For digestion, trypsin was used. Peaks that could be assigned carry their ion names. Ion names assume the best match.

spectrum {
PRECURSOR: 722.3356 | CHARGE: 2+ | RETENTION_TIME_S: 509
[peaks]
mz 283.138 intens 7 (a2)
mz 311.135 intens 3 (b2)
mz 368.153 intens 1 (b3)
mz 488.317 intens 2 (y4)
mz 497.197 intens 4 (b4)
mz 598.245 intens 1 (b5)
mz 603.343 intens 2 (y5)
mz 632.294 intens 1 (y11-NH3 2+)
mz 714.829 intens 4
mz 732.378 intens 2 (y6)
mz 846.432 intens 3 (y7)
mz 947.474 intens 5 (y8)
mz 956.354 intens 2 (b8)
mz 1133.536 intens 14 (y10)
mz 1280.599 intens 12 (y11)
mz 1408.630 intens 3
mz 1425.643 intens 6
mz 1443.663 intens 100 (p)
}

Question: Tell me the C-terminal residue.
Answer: Lysine (K).

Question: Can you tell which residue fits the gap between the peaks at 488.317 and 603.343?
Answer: A residue mass of 115.027, that of aspartate (D), matches the observed gap of 115.026.

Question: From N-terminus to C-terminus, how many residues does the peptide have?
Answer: Peptide length = 12 residues.

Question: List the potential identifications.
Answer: YFGETNEDVNKK
Probability correct: 0.99

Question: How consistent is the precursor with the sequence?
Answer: The deviation from the calculated m/z of 722.3412 is -7.7 ppm.

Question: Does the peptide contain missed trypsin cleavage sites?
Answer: 1, on the C-terminal side of K11.